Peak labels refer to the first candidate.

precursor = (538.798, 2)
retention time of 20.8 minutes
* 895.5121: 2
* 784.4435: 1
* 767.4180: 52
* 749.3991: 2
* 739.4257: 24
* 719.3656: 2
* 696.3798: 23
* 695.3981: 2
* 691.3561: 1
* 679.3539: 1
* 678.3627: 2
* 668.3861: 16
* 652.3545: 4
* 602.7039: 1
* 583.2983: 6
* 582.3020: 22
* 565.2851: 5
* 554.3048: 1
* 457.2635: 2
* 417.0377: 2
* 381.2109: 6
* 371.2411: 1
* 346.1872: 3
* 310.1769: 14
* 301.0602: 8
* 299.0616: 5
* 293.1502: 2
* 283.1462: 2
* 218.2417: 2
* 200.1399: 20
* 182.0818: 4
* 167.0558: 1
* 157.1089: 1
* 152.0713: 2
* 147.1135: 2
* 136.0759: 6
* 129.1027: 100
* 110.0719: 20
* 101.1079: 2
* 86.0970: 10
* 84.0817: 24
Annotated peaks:
m/z 182.08: y1
m/z 310.18: y2
m/z 381.21: y3
m/z 583.30: b5
m/z 696.38: b6
m/z 767.42: b7
m/z 895.51: b8
m/z 293.15: y2-NH3
m/z 565.29: b5-H2O
m/z 283.15: b5-H2O 2+
m/z 679.35: b6-NH3
m/z 668.39: a6
m/z 739.43: a7
m/z 84.08: K-NH3 immonium
m/z 86.10: L/I immonium
m/z 101.11: K immonium
m/z 110.07: H immonium
m/z 136.08: Y immonium
Interpretation: RSHTTIAKY
Confidence: 99%
Alternatives: nothing close
Elemental formula: C47H77N15O14
Theoretical neutral mass: 1075.5774 Da
Matched intensity: 54%
Backbone bonds with an ion: 4 of 8
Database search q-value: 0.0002
Residues whose order the peaks leave open: R1-T5

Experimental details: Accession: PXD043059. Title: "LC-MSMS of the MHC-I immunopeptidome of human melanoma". Sample from Homo sapiens. Experimental condition: extract: MHC class I immunoprecipitated peptides. There was no protease digestion in this experiment. Source instrument: orbitrap.